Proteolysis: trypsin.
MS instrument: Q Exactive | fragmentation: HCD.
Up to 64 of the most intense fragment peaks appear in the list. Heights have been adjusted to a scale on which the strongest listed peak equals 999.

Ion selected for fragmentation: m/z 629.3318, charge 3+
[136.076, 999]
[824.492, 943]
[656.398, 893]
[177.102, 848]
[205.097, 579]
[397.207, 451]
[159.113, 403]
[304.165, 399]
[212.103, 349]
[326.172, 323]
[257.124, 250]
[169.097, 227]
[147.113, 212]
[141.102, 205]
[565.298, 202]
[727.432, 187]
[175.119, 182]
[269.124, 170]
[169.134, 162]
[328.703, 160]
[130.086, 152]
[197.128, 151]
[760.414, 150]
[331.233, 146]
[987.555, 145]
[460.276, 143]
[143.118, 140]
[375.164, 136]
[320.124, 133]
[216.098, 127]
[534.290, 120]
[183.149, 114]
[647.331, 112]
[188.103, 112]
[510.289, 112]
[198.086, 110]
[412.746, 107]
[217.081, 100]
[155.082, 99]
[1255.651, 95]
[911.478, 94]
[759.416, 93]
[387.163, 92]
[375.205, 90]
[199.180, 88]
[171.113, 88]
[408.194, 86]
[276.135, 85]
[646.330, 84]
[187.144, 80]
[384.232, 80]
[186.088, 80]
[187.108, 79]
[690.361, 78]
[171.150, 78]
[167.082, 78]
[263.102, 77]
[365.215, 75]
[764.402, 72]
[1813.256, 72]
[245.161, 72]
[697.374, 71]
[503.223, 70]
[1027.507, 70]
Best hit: GFVAGQAGPNYPAPVEAIK
Posterior probability: 0.99
Mods: none
Share of listed intensity explained: 74%
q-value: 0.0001
Residues the ladder does not order: G1-F2, G5-A7, G8-N10, P14-V15, A17-I18
Peaks accounted for: y1-NH3 = 130.086, Imm-Y = 136.076, int(PA-CO) = 141.102, int(VA-CO) = 143.118, y1 = 147.113, int(GP) = 155.082, int(PA) = 169.097, int(PV-CO) = 169.134, int(VA) = 171.113, a2 = 177.102, int(GQ) = 186.088, int(PV) = 197.128, b2 = 205.097, int(PN) = 212.103, int(AGQ) = 257.124, int(GPN) = 269.124, b3 = 304.165, int(PVE) = 326.172, y6 2+ = 328.703, y3 = 331.233, int(PAPV) = 365.215, int(PNY) = 375.164, b4 = 375.205, int(APVE) = 397.207, y8 2+ = 412.746, y4 = 460.276, int(PVEAI) = 510.289, int(PAPVEA) = 565.298, y6 = 656.398, y7 = 727.432, y8 = 824.492, y9 = 987.555, y12 = 1255.651